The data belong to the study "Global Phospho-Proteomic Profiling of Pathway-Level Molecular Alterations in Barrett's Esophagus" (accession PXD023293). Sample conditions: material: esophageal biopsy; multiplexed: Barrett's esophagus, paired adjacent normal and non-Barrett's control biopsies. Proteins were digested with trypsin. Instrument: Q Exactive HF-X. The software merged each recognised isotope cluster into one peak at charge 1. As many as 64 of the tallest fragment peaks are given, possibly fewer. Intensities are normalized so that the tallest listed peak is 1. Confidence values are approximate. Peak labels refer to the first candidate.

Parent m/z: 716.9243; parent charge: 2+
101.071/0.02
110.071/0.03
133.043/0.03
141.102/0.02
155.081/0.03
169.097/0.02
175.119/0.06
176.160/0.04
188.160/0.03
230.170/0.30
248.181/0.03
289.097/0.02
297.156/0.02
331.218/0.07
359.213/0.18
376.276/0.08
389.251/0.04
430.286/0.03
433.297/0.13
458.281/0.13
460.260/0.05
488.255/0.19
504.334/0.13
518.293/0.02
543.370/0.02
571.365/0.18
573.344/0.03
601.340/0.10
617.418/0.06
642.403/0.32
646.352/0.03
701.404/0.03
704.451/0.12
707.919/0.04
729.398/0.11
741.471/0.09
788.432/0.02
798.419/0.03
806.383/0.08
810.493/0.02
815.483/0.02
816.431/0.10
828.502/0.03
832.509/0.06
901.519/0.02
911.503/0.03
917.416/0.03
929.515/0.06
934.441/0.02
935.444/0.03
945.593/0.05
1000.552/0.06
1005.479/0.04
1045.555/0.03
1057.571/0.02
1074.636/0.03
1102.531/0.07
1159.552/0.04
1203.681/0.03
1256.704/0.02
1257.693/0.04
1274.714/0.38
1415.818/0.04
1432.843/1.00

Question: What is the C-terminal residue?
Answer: K = lysine.

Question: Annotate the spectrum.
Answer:
m/z 376.28: y1
m/z 433.30: y2
m/z 504.33: y3
m/z 617.42: y4
m/z 704.45: y5
m/z 832.51: y6
m/z 945.59: y7
m/z 1074.64: y8
m/z 359.21: b1
m/z 488.26: b2
m/z 601.34: b3
m/z 729.40: b4
m/z 816.43: b5
m/z 929.52: b6
m/z 1000.55: b7
m/z 1057.57: b8
m/z 815.48: y6-NH3
m/z 798.42: b5-H2O
m/z 911.50: b6-H2O
m/z 331.22: a1
m/z 460.26: a2
m/z 573.34: a3
m/z 701.40: a4
m/z 788.43: a5
m/z 901.52: a6
m/z 707.92: prec-H2O++
m/z 1432.84: prec
m/z 101.07: immonium Q
m/z 230.17: tag ion

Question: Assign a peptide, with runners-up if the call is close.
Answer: (tmt)-EELQSLAGK(tmt) [confident, 99%]

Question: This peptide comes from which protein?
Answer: Keratin, type II cytoskeletal 8 (KRT8, P05787), residues 287 to 295.

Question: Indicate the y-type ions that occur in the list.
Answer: y1, y2, y3, y4, y5, y6, y7 and y8.

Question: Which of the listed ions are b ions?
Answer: b1, b2, b3, b4, b5, b6, b7 and b8.

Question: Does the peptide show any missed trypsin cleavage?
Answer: It has none.